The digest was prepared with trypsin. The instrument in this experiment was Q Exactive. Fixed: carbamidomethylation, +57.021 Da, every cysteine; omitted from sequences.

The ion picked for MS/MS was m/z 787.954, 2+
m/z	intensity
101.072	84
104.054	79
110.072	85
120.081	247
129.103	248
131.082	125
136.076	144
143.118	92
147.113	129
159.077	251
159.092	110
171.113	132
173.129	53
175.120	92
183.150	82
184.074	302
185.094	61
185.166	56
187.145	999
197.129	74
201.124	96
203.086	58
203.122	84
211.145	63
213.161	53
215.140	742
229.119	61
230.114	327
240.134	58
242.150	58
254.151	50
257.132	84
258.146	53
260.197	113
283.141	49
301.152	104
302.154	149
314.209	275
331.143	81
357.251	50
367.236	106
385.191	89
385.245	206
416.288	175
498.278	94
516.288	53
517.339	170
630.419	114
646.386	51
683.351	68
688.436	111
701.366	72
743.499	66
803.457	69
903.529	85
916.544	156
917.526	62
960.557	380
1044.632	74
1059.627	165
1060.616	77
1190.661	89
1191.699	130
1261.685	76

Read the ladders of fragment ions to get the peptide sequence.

Precursor (2+) at m/z 787.954: neutral mass 1573.893 Da.

y ladder from the C-terminus, baseline water + proton = 19.018:
y1 147.113: +128.095 = K
y2 260.197: +113.084 = L/I
y 416.288: +156.091 = perhaps R, or G + V (order unknown)
y 517.339: +101.051 = T
y 630.419: +113.080 = L/I
y 743.499: +113.080 = L/I
y 903.529: +160.030 = C(+57.02)
y 960.557: +57.028 = G
y 1059.627: +99.070 = V
y 1190.661: +131.034 = M
y 1261.685: +71.024 = A
Interval from the last y ion to the full peptide (MH+): 313.22 = an unread stretch

Reading from the N-terminal end, the b series starts at a proton (1.007):
b2 215.140: +214.133 = perhaps L/I + T (order unknown)
b3 314.209: +99.069 = V
b4 385.245: +71.036 = A
b5 516.288: +131.043 = M

These steps get as far as {214.133}VAMVGCLLT{156.091}LK, leaving the gaps open. Mass does not tell L from I, so L stands for either.

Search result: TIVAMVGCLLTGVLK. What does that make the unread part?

The gap of 214.133 is TI, calculated 214.132.
The gap of 156.091 is GV, calculated 156.090.
Whole peptide: calculated 1573.894 Da, measured 1573.893.

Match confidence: 99%
Peaks accounted for: 104.054 is imm M; 129.103 is y1-H2O; 131.082 is internal-TG-CO; 143.118 is internal-VA-CO; 147.113 is y1; 159.077 is internal-TG; 171.113 is internal-VA; 185.166 is internal-IV-CO; 187.145 is a2; 197.129 is b2-H2O; 203.086 is internal-AM; 213.161 is internal-IV; 215.140 is b2; 240.134 is internal-TGV-H2O; 258.146 is internal-TGV; 260.197 is y2; 302.154 is internal-VAM; 314.209 is b3; 331.143 is internal-GCL; 357.251 is a4; 367.236 is b4-H2O; 385.245 is b4; 416.288 is y4; 498.278 is b5-H2O; 516.288 is b5; 517.339 is y5; 630.419 is y6; 743.499 is y7; 903.529 is y8; 960.557 is y9; 1059.627 is y10; 1190.661 is y11; 1261.685 is y12